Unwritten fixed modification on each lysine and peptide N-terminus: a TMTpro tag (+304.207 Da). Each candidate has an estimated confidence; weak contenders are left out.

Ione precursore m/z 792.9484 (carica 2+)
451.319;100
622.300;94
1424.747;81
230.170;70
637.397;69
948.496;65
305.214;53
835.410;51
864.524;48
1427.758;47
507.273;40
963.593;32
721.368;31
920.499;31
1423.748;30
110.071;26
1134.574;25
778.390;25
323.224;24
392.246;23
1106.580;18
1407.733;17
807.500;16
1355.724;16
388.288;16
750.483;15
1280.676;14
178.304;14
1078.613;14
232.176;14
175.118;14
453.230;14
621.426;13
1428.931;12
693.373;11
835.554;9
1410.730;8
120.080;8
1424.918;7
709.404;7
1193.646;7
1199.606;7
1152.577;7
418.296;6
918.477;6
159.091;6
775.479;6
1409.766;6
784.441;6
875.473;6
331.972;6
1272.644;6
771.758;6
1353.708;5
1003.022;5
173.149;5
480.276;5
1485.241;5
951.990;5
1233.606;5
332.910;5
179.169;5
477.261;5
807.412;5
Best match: SDDVGGLWK
Estimated confidence: 0.99
Modifications: only the fixed ones | Molecular formula: C59[13C]14H115N13[15N]4O21 | Monoisotopic mass: 1583.8805 Da | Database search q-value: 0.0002 | Neutral mass: 1583.882 Da | Residues whose order the peaks leave open: none
Peak labels:
m/z 451.32: y1
m/z 637.40: y2
m/z 750.48: y3
m/z 807.50: y4
m/z 864.52: y5
m/z 963.59: y6
m/z 1078.61: y7
m/z 1193.65: y8
m/z 392.25: b1
m/z 507.27: b2
m/z 622.30: b3
m/z 721.37: b4
m/z 778.39: b5
m/z 835.41: b6
m/z 948.50: b7
m/z 1134.57: b8
m/z 693.37: a4
m/z 807.41: a6
m/z 920.50: a7
m/z 1106.58: a8
m/z 159.09: Imm-W
m/z 305.21: tag ion

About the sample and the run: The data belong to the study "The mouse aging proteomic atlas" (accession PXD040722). Taxon: Mus musculus. Recorded for this sample: strain: C57BL/6J; genotype: wild type; mixed in run: ages 6, 15, 24 and 30 months. Digestion of the proteins employed trypsin. MS used: Orbitrap Fusion Lumos.